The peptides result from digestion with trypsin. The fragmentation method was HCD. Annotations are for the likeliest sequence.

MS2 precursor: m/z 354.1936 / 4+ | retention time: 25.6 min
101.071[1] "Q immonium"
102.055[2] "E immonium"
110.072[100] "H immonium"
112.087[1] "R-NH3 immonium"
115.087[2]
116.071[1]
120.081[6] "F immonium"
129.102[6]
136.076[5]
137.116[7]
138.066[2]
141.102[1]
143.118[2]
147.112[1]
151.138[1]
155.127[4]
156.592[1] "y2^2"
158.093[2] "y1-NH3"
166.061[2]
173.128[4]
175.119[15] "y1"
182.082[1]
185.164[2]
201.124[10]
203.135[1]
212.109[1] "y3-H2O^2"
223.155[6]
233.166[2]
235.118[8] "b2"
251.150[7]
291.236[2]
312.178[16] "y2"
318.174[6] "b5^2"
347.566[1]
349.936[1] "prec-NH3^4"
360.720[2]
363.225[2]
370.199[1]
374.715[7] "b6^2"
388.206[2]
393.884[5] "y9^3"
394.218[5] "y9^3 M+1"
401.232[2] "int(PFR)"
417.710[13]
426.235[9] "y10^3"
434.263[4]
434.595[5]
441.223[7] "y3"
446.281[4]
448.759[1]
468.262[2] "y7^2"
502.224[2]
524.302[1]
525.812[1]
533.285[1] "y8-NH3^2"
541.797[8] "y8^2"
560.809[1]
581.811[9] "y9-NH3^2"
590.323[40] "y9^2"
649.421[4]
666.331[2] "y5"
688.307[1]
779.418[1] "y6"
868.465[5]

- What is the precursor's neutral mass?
  M = (m/z − 1.00728) × 4 = 1412.745 Da.

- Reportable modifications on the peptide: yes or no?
  Modifications to report: none.

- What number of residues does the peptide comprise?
  The peptide has 11 residues.

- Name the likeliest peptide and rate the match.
  HPPFRLPQEHR
ID confidence: 99%

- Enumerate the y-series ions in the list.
  y1, y2, y3, y5, y6, y7, y8, y9 and y10.

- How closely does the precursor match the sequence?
  That is an error of +1.9 ppm, since the calculated m/z is 354.1929.

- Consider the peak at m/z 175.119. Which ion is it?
  The ion y1 accounts for m/z 175.119: the last residue (R), charge 1+.

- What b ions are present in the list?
  b2, b5 and b6.